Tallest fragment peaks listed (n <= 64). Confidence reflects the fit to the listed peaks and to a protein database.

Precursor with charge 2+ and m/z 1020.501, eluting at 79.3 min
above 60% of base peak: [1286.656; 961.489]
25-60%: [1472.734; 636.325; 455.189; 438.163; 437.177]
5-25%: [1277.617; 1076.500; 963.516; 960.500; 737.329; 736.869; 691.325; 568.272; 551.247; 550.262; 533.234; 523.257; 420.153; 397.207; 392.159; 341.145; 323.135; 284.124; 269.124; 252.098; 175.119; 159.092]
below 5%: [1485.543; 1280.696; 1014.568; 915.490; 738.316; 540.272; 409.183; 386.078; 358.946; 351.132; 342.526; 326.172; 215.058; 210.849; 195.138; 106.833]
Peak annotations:
m/z 159.092: W immonium
m/z 175.119: y1
m/z 252.098: b3-NH3
m/z 269.124: b3
m/z 284.124: int PAD
m/z 323.135: b4-NH3
m/z 326.172: int PLD
m/z 341.145: int GPAD
m/z 397.207: int PADI
m/z 437.177: b5-H2O
m/z 438.163: b5-NH3
m/z 455.189: b5
m/z 550.262: b6-H2O
m/z 551.247: b6-NH3
m/z 568.272: b6
m/z 636.325: y5
m/z 736.869: y12++
m/z 737.329: b7-NH3
m/z 961.489: y8
m/z 1286.656: y11
m/z 1472.734: y12
Plausible peptides:
1. NGPADIWPLDPLN(+0.98)GAWFR	probable, 90%
PTMs: deamidation on N13; Explained intensity: 78%; Backbone bonds with an ion: 7 of 17; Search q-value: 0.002; Species: Felis catus

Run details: The sample was taken from Felis catus. Sample conditions: strain: domestic short hair; material: kidney; health: AA amyloidosis with renal failure; setting: animal shelter. The sample was digested using trypsin. The instrument was Q Exactive, and the fragmentation method was HCD.